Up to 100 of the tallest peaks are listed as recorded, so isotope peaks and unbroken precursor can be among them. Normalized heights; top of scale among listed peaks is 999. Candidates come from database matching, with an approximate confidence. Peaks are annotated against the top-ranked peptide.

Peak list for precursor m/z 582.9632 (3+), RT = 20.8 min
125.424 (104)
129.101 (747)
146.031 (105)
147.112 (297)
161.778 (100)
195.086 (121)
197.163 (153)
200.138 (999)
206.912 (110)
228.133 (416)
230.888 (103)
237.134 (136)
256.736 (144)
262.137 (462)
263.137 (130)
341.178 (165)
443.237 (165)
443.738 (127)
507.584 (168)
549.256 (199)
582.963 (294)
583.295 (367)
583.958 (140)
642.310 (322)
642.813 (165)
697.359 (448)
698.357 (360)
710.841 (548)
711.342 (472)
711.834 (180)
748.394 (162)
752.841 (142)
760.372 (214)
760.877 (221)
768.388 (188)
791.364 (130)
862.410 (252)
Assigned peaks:
- y1 +K, 147.112
- y2 +D, 262.137
- y7, 791.364
- y8 +A, 862.410
- y12++, 642.310
- y13++ +H, 710.841
- y14++ +V, 760.372
- b2 +NI, 228.133
- b8++, 443.237
- y1-H2O, 129.101
- a2, 200.138
- precursor+++, 582.963
- internal HG, 195.086
- internal VH, 237.134
- b8++ iso1, 443.738
- precursor+++ iso1, 583.295
- y12++ iso1, 642.813
- y13++ iso1, 711.342
- y14++ iso1, 760.877
Top hit: NIVHGINHAEITADDK (firm)
Modifications: none
Monoisotopic mass: 1745.8697 Da
Intensity explained: 68%
Bond coverage: 7 of 15
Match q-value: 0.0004
Order not fixed by the main ion series: N1-I2, G5-H8, E10-D14

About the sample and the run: Enzymatic digestion was performed using trypsin. Acquisition details: instrument Orbitrap Exploris 480, fragmentation HCD.